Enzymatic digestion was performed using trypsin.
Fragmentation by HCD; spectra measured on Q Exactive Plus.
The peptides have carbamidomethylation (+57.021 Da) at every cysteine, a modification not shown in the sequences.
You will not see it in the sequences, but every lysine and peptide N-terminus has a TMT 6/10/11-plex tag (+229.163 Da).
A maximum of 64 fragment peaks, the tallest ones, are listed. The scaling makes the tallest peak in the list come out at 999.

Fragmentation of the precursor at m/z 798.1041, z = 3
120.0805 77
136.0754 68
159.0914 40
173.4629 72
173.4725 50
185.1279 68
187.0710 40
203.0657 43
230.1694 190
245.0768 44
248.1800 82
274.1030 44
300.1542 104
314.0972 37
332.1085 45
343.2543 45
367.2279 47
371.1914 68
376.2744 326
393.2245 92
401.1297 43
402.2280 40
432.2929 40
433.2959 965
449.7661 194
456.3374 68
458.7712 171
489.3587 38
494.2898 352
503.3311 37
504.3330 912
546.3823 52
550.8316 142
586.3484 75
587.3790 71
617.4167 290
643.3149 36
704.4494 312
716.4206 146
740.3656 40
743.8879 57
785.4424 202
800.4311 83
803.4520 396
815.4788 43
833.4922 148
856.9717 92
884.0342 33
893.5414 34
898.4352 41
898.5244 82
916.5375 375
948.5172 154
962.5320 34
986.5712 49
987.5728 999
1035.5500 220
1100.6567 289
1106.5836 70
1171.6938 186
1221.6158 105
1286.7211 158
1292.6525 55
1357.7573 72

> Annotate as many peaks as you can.
987.5728 is b7; 433.2959 is y2; 504.3330 is y3; 803.4520 is b5; 916.5375 is b6; 376.2744 is y1; 704.4494 is y5; 617.4167 is y4; 1100.6567 is b8; 1035.5500 is y8; 785.4424 is b5-H2O; 230.1694 is whole tag; 1171.6938 is b9; 1286.7211 is b10; 948.5172 is y7; 833.4922 is y6; 716.4206 is b4; 1221.6158 is y10; 300.1542 is int(LAD); 898.5244 is b6-H2O; 1357.7573 is b11; 587.3790 is b3; 1106.5836 is y9; 456.3374 is b2; 185.1279 is int(LA); 371.1914 is int(ALAD); 1292.6525 is y11; 332.1085 is int(SDE); 343.2543 is b1; 274.1030 is int(DAS); 245.0768 is int(DE); 203.0657 is int(SD); 815.4788 is y6-H2O; 187.0710 is int(AD); 314.0972 is int(SDE-H2O)

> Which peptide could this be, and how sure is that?
LLMESLALADASDESLAGK
Match probability: 99%